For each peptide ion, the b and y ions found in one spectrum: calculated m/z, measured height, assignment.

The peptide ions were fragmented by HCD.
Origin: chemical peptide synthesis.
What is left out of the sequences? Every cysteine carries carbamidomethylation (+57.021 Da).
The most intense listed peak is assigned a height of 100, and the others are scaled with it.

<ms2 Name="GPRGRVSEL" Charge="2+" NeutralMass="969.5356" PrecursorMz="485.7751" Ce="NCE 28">
<mzs>132.102 155.081 261.145 262.656 311.183 312.190 348.177 355.706 408.738 420.228 447.245 457.264 660.367</mzs>
<intensities>28 6 7 17 9 9 9 10 11 100 7 19 46</intensities>
<ion>"y1" "b2" "y2" "b5²⁺" "b3" "b6²⁺" "y3" "b7²⁺" "y7²⁺" "b8²⁺" "y4" "y8²⁺" "y6"</ion>
</ms2>

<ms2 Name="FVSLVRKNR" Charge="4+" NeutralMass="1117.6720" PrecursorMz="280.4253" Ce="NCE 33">
<mzs>175.119 247.144 287.183 289.162 336.717 393.259 417.257 436.775</mzs>
<intensities>59 10 11 11 66 39 40 100</intensities>
<ion>"y1" "b2" "y4²⁺" "y2" "y5²⁺" "y6²⁺" "y3" "y7²⁺"</ion>
</ms2>

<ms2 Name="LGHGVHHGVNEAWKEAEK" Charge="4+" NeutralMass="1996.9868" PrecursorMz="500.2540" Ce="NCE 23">
<mzs>147.113 171.113 301.164 302.669 308.172 347.193 369.693 379.856 395.708 398.204 431.227 466.565 476.235 495.748 504.760 512.251 545.274 551.274 564.281 569.281 601.320 602.304 604.330 604.800 609.968 617.968 628.975 630.815 697.839 699.344 790.409</mzs>
<intensities>19 4 3 3 11 3 21 4 7 3 25 100 12 92 3 7 5 8 59 44 40 11 15 27 35 39 63 54 14 10 10</intensities>
<ion>"y1" "b2" "b6²⁺" "y5²⁺" "b3" "y3" "b7²⁺" "b11³⁺" "y6²⁺" "b8²⁺" "y7²⁺" "y12³⁺" "y4" "y8²⁺" "b10²⁺" "y13³⁺" "y14³⁺" "b15³⁺" "y15³⁺" "b11²⁺" "b6" "y10²⁺" "y5" "b12²⁺" "y16³⁺" "b17³⁺" "y17³⁺" "y11²⁺" "b13²⁺" "y12²⁺" "y6"</ion>
</ms2>

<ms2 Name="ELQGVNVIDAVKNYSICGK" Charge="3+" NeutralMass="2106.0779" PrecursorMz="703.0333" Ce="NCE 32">
<mzs>147.113 204.134 243.134 364.165 371.193 477.249 485.245 564.281 627.811 684.353 727.344 733.887 790.909 840.443 841.387 868.954 872.467 932.983 969.482 989.525 1068.551 1139.588 1254.615 1367.699 1466.767 1580.810</mzs>
<intensities>33 36 23 73 9 17 16 33 31 60 32 33 100 20 66 78 6 16 67 5 31 26 65 41 6 6</intensities>
<ion>"y1" "y2" "b2" "y3" "b3" "y4" "y8²⁺" "y5" "y11²⁺" "y12²⁺" "y6" "y13²⁺" "y14²⁺" "y15²⁺" "y7" "y16²⁺" "b16²⁺" "y17²⁺" "y8" "y18²⁺" "y9" "y10" "y11" "y12" "y13" "y14"</ion>
</ms2>

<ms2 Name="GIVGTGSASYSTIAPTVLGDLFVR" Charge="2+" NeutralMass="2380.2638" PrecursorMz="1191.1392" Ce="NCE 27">
<mzs>171.113 175.119 270.181 274.187 327.203 421.256 428.250 485.272 534.340 572.304 643.341 649.367 706.388 730.373 819.472 893.436 918.541 980.468 1081.516 1106.086 1116.641 1187.678 1194.600 1265.637 1300.762 1401.810 1488.842 1562.806 1651.905 1738.937 1809.974 1897.007 1954.028</mzs>
<intensities>3 8 4 4 2 6 3 3 16 3 6 2 18 6 21 7 4 5 5 5 97 100 6 9 34 31 39 2 23 23 8 3 5</intensities>
<ion>"b2" "y1" "b3" "y2" "b4" "y3" "b5" "b6" "y4" "b7" "b8" "y5" "y6" "b9" "y7" "b10" "y8" "b11" "b12" "y22²⁺" "y10" "y11" "b13" "b14" "y12" "y13" "y14" "b17" "y15" "y16" "y17" "y18" "y19"</ion>
</ms2>

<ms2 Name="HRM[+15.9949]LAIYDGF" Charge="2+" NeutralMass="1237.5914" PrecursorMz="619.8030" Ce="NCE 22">
<mzs>166.086 223.108 313.166 338.135 369.708 451.239 501.198 508.753 537.263 554.287 614.282 625.324 738.408 901.471 1016.498 1073.520</mzs>
<intensities>14 12 6 12 10 28 26 100 55 6 6 15 50 18 9 7</intensities>
<ion>"y1" "y2" "b5²⁺" "y3" "b6²⁺" "b7²⁺" "y4" "b8²⁺" "b9²⁺" "b4" "y5" "b5" "b6" "b7" "b8" "b9"</ion>
</ms2>

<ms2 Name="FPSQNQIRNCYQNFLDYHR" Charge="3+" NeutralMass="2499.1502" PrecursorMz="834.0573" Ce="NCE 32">
<mzs>175.119 245.128 475.241 590.268 623.293 703.352 768.854 825.876 843.384 850.421 899.926 964.464 1020.977 1085.006 1092.522 1128.522 1177.048</mzs>
<intensities>32 12 58 19 8 25 8 8 16 18 17 44 38 23 11 100 13</intensities>
<ion>"y1" "b2" "y3" "y4" "b10²⁺" "y5" "b12²⁺" "b13²⁺" "y12²⁺" "y6" "y13²⁺" "y7" "y15²⁺" "y16²⁺" "y8" "y17²⁺" "y18²⁺"</ion>
</ms2>

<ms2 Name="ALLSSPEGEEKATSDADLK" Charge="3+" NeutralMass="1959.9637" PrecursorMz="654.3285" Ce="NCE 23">
<mzs>147.113 185.128 260.197 298.213 385.245 446.261 472.277 539.275 632.307 648.320 696.828 745.354 749.368 788.870 820.405 832.386 851.394 884.436 888.929 945.471 948.500</mzs>
<intensities>1 30 5 12 4 1 2 1 1 10 1 32 1 29 1 91 1 1 100 1 1</intensities>
<ion>"y1" "b2" "y2" "b3" "b4" "y4" "b5" "y10²⁺" "y12²⁺" "y6" "y13²⁺" "y14²⁺" "y7" "y15²⁺" "y8" "y16²⁺" "b17²⁺" "b9" "y17²⁺" "y18²⁺" "y9"</ion>
</ms2>

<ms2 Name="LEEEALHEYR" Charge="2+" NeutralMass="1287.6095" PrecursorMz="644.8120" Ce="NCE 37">
<mzs>175.119 243.134 338.182 359.188 372.177 394.706 459.227 467.225 501.219 523.749 572.256 588.270 604.284 717.368 788.405 822.399 917.448 951.442 1046.490 1175.533</mzs>
<intensities>37 80 85 7 17 11 4 45 7 7 4 9 100 57 80 3 54 2 96 28</intensities>
<ion>"y1" "b2" "y2" "y5²⁺" "b3" "y6²⁺" "y7²⁺" "y3" "b4" "y8²⁺" "b5" "y9²⁺" "y4" "y5" "y6" "b7" "y7" "b8" "y8" "y9"</ion>
</ms2>

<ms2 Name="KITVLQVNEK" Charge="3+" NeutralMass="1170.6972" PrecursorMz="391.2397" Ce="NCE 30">
<mzs>147.113 242.186 245.137 276.155 343.234 390.198 442.302 489.267 555.386 617.325 730.409</mzs>
<intensities>41 13 3 25 19 67 100 93 27 40 8</intensities>
<ion>"y1" "b2" "y4²⁺" "y2" "b3" "y3" "b4" "y4" "b5" "y5" "y6"</ion>
</ms2>

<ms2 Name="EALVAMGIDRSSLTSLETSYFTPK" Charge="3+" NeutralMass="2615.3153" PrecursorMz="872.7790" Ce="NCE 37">
<mzs>147.113 201.087 244.166 314.171 345.213 413.239 484.277 492.282 655.345 742.377 843.425 972.467 1001.510 1102.549</mzs>
<intensities>23 86 100 45 26 4 4 4 9 6 12 10 8 8</intensities>
<ion>"y1" "b2" "y2" "b3" "y3" "b4" "b5" "y4" "y5" "y6" "y7" "y8" "y18²⁺" "y20²⁺"</ion>
</ms2>